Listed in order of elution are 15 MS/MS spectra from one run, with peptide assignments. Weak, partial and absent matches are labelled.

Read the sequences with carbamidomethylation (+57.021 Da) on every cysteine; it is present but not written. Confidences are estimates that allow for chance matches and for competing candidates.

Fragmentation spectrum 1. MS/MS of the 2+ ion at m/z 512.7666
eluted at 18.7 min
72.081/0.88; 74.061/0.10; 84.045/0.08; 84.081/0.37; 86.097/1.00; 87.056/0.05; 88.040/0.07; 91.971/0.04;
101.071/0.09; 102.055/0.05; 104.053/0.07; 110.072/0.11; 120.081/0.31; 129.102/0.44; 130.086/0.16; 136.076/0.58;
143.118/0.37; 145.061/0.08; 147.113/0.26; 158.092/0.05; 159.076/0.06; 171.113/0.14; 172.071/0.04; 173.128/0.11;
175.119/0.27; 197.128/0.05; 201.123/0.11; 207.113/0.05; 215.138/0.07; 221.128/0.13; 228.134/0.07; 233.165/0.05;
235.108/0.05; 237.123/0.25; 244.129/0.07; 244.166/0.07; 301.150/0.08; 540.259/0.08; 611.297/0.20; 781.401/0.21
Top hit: SGVGIAYAMR
Assignment confidence: 0.90
Explained intensity: 57% | Backbone bonds with an ion: 6 of 9 | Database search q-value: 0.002
Fragment assignments: 72.081 = imm(V) | 86.097 = imm(L/I) | 104.053 = imm(M) | 136.076 = imm(Y) | 143.118 = int GI-CO | 145.061 = b2+ | 158.092 = y1-NH3+ | 171.113 = int GI | 175.119 = y1+ | 207.113 = int AY-CO | 235.108 = int AY | 244.129 = b3+ | 301.150 = b4+ | 540.259 = y4+ | 611.297 = y5+ | 781.401 = y7+

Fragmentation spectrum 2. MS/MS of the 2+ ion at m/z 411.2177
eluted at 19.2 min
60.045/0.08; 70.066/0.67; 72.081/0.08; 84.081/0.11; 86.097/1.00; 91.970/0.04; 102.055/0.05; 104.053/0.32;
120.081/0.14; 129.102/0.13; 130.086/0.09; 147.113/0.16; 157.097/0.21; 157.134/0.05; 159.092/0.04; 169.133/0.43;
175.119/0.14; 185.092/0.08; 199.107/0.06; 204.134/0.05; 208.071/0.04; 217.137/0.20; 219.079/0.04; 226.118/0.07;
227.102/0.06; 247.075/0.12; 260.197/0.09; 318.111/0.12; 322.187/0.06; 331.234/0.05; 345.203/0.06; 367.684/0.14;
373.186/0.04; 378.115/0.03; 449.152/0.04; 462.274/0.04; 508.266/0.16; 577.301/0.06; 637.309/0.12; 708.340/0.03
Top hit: LMDMAIK
Assignment confidence: 0.98
Explained intensity: 45% | Backbone bonds with an ion: 6 of 6 | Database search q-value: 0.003
Fragment assignments: 84.081 = imm(K-NH3) | 86.097 = imm(L/I) | 104.053 = imm(M) | 129.102 = y1-H2O+ | 130.086 = y1-NH3+ | 147.113 = y1+ | 217.137 = a2+ | 260.197 = y2+ | 318.111 = int DMA | 331.234 = y3+ | 378.115 = int MDM | 449.152 = int MDMA | 462.274 = y4+ | 577.301 = y5+ | 708.340 = y6+

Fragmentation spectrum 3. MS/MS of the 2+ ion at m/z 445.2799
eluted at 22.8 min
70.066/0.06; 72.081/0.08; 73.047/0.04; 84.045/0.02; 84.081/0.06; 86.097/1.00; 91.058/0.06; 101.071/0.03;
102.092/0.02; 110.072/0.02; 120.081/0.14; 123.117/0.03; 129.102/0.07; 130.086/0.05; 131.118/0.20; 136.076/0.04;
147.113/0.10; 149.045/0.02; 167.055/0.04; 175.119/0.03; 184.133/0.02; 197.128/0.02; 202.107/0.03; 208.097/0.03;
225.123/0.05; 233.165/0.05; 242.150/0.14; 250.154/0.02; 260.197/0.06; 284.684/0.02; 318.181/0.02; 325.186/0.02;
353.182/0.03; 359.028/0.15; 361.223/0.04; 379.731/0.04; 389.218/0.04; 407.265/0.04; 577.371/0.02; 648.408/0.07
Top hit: QLIQFLK
Assignment confidence: 0.60
Competing matches: other, 0.40
Fragment assignments: 84.045 = imm(Q-NH3) | 84.081 = imm(K-NH3) | 86.097 = imm(L/I) | 101.071 = a1+ | 120.081 = imm(F) | 129.102 = y1-H2O+ | 130.086 = y1-NH3+ | 147.113 = y1+ | 225.123 = b2-NH3+ | 242.150 = b2+ | 260.197 = y2+ | 389.218 = int IQF | 407.265 = y3+ | 648.408 = y5+

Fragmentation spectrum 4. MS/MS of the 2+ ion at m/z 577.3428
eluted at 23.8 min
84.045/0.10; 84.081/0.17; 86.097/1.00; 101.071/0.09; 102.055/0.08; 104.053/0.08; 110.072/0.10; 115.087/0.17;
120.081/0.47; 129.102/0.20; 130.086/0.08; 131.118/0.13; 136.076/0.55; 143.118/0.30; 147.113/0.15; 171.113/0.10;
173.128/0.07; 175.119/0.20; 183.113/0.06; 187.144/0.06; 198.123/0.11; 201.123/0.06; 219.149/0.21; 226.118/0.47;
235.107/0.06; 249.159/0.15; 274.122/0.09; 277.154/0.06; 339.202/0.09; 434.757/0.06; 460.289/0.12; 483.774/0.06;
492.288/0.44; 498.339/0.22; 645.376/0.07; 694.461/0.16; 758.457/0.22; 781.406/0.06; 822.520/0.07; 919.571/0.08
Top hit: not identified

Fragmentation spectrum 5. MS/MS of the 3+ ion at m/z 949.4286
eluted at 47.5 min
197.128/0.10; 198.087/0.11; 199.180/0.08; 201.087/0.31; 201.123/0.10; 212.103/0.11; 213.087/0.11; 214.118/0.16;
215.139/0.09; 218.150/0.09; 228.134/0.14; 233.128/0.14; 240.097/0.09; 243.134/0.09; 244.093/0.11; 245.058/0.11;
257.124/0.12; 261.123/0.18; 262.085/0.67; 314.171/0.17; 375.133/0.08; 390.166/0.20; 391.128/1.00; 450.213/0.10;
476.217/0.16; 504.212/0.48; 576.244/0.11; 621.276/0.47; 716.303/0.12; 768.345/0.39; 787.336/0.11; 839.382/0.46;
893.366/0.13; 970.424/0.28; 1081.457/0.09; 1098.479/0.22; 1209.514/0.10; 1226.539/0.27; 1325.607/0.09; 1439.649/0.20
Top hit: M(ox)NEIPYEWGTAVNVQQM(ox)AFGNSGDR
Assignment confidence: 0.90
Explained intensity: 65% | Backbone bonds with an ion: 9 of 24 | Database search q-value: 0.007
Fragment assignments: 198.087 = b2-CH4SO+ | 214.118 = int VN | 215.139 = int EI-CO | 228.134 = int VQ | 233.128 = int PY-CO | 243.134 = int EI | 244.093 = int NE | 245.058 = b2-NH3+ | 257.124 = int QQ | 261.123 = int PY | 262.085 = b2+ | 390.166 = int PYE | 391.128 = b3+ | 476.217 = a4+ | 504.212 = b4+ | 576.244 = int PYEW | 893.366 = b7+ | 970.424 = y9+ | 1081.457 = y10-NH3+ | 1098.479 = y10+ | 1209.514 = y11-NH3+ | 1226.539 = y11+ | 1325.607 = y12+ | 1439.649 = y13+

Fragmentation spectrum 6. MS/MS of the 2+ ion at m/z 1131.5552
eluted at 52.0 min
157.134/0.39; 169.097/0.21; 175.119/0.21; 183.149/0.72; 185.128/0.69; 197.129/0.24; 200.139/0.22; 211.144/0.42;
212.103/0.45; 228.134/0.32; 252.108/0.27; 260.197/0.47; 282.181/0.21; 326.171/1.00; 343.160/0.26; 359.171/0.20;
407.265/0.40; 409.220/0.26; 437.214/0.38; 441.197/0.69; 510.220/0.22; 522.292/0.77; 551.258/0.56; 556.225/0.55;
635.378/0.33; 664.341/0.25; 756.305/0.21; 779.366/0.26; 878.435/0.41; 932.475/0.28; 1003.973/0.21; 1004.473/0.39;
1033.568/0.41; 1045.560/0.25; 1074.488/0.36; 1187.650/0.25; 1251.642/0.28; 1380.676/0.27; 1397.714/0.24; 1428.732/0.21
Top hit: unassigned

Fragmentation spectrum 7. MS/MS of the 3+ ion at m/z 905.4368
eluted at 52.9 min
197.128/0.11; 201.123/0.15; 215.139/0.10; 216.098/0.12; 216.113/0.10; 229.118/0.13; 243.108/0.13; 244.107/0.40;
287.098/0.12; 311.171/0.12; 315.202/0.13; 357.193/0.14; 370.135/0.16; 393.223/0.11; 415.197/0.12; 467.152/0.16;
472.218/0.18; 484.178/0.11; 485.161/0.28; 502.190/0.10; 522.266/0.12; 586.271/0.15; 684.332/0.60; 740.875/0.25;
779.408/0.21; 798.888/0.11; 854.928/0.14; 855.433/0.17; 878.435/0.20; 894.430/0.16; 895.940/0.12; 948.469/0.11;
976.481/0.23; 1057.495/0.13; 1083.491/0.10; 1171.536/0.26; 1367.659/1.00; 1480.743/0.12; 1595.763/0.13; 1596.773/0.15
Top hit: SGAGNDFLGWIDLPVDYDKEEFAR
Assignment confidence: 0.90
Explained intensity: 37% | Backbone bonds with an ion: 10 of 23 | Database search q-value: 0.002 | From protein: Glucose-6-phosphate isomerase (pgi, A0AAJ1B0G7)
Fragment assignments: 216.098 = b3+ | 243.108 = int AGN | 287.098 = int GND | 357.193 = int LGW | 370.135 = b5-NH3+ | 393.223 = y3+ | 415.197 = int WID | 472.218 = int GWID | 484.178 = b6-H2O+ | 485.161 = b6-NH3+ | 502.190 = b6+ | 522.266 = y4+ | 779.408 = y6+ | 798.888 = y13++ | 855.433 = y14++ | 894.430 = y7+ | 948.469 = y15++ | 1057.495 = y8+ | 1596.773 = y13+

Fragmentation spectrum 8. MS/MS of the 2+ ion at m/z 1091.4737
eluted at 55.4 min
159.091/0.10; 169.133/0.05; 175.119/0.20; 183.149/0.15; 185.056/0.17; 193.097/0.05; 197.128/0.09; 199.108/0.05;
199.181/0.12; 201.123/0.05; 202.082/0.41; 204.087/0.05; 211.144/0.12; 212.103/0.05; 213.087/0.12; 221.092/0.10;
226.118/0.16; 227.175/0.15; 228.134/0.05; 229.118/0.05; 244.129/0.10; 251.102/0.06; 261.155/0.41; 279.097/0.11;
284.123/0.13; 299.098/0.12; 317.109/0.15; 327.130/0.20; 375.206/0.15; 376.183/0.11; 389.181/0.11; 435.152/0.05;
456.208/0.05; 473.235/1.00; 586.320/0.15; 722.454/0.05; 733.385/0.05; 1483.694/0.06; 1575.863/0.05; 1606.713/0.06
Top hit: NSDYGYMADFGDIFLPDNK
Assignment confidence: 0.90
Explained intensity: 69% | Backbone bonds with an ion: 7 of 18 | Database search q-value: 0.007
Fragment assignments: 183.149 = int LP-CO | 185.056 = b2-NH3+ | 193.097 = int YG-CO | 201.123 = int DI-CO | 202.082 = b2+ | 211.144 = int LP | 213.087 = int PD | 221.092 = int YG | 229.118 = int DI | 244.129 = y2-NH3+ | 251.102 = int DY-CO | 261.155 = y2+ | 279.097 = int DY | 299.098 = b3-H2O+ | 317.109 = b3+ | 327.130 = int PDN | 376.183 = y3+ | 435.152 = int DFGD | 456.208 = y4-NH3+ | 473.235 = y4+ | 586.320 = y5+ | 733.385 = y6+

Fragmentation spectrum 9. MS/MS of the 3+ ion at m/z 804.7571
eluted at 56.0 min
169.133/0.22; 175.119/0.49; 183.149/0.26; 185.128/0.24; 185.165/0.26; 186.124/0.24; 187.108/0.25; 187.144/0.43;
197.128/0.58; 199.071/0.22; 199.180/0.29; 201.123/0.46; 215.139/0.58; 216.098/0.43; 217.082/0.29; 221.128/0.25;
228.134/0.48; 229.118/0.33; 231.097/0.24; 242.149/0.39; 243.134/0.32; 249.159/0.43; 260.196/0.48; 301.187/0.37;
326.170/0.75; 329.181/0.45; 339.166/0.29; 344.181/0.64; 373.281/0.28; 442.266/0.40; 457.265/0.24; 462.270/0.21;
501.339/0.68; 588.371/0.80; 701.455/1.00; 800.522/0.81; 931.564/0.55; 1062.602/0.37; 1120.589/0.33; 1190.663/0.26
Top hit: ITEIYEGTSEVQMMVISGALLK
Assignment confidence: 0.99
Explained intensity: 74% | Backbone bonds with an ion: 12 of 21 | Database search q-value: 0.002
Fragment assignments: 185.128 = int AL | 187.144 = y3++ | 197.128 = b2-H2O+ | 199.071 = int SE-H2O | 201.123 = int IS | 215.139 = b2+ | 216.098 = int SGA | 217.082 = int SE | 228.134 = int VQ | 229.118 = int EV | 231.097 = int TE | 242.149 = int GAL | 243.134 = int EI | 260.196 = y2+ | 326.170 = b3-H2O+ | 329.181 = int ISGA | 344.181 = b3+ | 373.281 = y3+ | 457.265 = b4+ | 501.339 = y5+ | 588.371 = y6+ | 701.455 = y7+ | 800.522 = y8+ | 931.564 = y9+ | 1062.602 = y10+ | 1190.663 = y11+

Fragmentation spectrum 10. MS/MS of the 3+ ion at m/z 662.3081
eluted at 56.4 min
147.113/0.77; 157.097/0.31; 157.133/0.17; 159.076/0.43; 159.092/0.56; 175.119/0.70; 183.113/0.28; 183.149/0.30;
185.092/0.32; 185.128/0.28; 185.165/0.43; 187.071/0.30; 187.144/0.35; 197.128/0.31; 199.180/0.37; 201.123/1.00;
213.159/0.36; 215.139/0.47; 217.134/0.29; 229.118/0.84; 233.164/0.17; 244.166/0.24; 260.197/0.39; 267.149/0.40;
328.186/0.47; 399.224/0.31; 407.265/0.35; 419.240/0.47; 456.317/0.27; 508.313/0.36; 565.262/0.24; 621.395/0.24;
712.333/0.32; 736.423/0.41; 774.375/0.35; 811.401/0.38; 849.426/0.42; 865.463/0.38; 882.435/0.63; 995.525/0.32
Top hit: unidentified

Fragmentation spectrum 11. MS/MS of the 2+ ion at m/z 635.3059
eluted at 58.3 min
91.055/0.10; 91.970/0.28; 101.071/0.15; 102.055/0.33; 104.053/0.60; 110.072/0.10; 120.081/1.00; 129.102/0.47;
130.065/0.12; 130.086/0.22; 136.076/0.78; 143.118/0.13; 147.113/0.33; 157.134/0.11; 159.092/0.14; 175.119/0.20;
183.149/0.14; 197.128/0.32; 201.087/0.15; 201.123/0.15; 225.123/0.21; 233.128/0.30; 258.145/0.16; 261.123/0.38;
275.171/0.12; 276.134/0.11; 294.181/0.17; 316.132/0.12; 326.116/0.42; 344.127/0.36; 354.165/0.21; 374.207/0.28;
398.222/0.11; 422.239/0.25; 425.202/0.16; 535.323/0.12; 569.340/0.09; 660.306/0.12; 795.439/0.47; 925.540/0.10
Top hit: no confident match

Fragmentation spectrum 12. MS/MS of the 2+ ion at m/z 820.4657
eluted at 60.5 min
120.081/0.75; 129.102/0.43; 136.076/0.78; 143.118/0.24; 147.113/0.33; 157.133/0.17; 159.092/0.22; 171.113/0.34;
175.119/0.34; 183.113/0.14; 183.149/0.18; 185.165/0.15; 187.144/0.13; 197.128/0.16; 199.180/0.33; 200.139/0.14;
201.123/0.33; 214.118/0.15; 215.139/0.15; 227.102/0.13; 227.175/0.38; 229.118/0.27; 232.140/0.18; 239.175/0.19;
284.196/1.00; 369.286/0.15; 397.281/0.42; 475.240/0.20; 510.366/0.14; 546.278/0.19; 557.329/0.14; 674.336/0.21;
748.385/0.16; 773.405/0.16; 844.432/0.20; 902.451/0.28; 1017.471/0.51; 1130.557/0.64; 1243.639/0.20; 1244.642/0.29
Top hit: unknown

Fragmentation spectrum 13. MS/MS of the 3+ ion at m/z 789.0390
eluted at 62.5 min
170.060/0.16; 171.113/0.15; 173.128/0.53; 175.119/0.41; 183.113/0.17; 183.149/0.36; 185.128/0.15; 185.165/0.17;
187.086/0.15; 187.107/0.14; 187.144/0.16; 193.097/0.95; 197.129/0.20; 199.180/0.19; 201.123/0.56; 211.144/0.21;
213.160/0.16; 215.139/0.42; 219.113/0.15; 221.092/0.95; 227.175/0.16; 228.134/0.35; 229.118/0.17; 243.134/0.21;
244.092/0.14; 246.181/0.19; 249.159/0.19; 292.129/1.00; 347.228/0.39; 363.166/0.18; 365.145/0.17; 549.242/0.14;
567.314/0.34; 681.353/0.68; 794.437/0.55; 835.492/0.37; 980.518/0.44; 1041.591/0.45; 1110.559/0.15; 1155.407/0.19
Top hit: GYAAWSLMDNFEWLNGYTVK
Assignment confidence: 0.99
Explained intensity: 58% | Backbone bonds with an ion: 10 of 19 | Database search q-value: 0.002
Fragment assignments: 173.128 = int SL-CO | 183.113 = int SL-H2O | 193.097 = a2+ | 201.123 = int SL | 221.092 = b2+ | 228.134 = int LN | 246.181 = y2+ | 292.129 = b3+ | 347.228 = y3+ | 363.166 = b4+ | 549.242 = b5+ | 567.314 = y5+ | 681.353 = y6+ | 794.437 = y7+ | 980.518 = y8+

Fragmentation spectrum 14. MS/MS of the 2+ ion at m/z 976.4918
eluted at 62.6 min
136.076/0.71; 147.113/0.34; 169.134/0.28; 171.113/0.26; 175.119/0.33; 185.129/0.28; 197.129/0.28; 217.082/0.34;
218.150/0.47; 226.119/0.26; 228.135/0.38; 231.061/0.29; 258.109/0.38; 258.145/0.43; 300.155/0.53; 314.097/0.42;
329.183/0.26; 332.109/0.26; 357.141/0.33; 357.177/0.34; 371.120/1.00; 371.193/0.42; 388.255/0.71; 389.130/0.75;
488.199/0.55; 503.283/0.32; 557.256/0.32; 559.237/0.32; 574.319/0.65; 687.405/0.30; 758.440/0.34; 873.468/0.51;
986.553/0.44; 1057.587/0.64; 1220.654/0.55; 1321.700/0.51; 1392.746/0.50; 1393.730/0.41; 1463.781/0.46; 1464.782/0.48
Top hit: DDSGKAATYAVDAIADAVAK
Assignment confidence: 0.90
Explained intensity: 36% | Backbone bonds with an ion: 9 of 19 | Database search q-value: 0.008 | From protein: Flagellin (DW654_05930, A0A414QXM2)
Fragment assignments: 136.076 = imm(Y) | 147.113 = y1+ | 218.150 = y2+ | 231.061 = b2+ | 258.109 = int ADA | 300.155 = int DAI | 357.177 = int AVDA | 371.193 = int DAIA | 388.255 = y4+ | 503.283 = y5+ | 574.319 = y6+ | 687.405 = y7+ | 758.440 = y8+ | 873.468 = y9+

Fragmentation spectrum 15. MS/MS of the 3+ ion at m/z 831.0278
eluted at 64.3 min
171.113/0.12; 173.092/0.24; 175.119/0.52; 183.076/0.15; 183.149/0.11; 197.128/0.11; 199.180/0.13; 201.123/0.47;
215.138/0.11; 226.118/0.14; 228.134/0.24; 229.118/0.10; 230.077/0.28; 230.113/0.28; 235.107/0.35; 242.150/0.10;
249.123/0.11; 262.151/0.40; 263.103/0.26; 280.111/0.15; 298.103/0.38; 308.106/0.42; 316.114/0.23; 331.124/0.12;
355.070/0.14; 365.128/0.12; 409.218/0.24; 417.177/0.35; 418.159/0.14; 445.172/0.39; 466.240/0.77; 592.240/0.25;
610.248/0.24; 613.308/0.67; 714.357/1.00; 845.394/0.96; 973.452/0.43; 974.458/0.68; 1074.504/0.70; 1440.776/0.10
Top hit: EADFFCFGTNDLTQMTFGFSR
Assignment confidence: 0.99
Explained intensity: 82% | Backbone bonds with an ion: 11 of 20 | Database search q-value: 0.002
Fragment assignments: 173.092 = a2+ | 175.119 = y1+ | 183.076 = b2-H2O+ | 197.128 = int LT-H2O | 201.123 = int DL-CO | 215.138 = int LT | 229.118 = int DL | 230.077 = int ND | 230.113 = int TQ | 235.107 = int FS | 249.123 = int TF | 262.151 = y2+ | 263.103 = int DF | 280.111 = int FC-CO | 298.103 = b3-H2O+ | 308.106 = int FC | 316.114 = b3+ | 331.124 = int TND | 365.128 = int CFG | 409.218 = y3+ | 445.172 = b4-H2O+ | 466.240 = y4+ | 592.240 = b5-H2O+ | 610.248 = b5+ | 613.308 = y5+ | 714.357 = y6+ | 845.394 = y7+ | 973.452 = y8+ | 1074.504 = y9+

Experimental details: Proteolysis was carried out with trypsin. Tandem mass spectra were obtained on Q Exactive by means of HCD fragmentation.